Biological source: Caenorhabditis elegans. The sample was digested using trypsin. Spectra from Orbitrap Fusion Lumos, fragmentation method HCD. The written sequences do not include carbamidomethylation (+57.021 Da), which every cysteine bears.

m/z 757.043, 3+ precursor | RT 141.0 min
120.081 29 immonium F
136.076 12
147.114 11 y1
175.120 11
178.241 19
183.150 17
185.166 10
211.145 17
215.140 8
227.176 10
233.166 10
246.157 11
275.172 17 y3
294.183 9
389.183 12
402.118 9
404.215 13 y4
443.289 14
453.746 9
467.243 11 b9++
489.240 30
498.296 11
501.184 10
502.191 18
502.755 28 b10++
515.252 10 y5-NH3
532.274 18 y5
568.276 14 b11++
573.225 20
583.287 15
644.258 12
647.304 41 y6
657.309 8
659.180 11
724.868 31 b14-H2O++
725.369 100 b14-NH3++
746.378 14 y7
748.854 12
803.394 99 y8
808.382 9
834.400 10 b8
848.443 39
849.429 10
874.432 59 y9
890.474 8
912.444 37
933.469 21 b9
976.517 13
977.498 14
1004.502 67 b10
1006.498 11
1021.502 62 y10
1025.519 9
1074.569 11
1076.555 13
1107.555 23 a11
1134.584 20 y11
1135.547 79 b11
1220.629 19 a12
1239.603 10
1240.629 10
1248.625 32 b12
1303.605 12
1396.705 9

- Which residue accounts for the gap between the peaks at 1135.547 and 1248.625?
  Delta = 113.078; match: leucine or isoleucine (L/I) (residue mass 113.084).

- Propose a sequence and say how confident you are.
  ASMSRPFGVAMLFAGVDQEGAK (confident)

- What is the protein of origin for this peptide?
  Proteasome subunit alpha type-5 (pas-5, Q95008), residues 130 to 151.

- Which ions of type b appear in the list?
  b8, b9, b10, b11 and b12.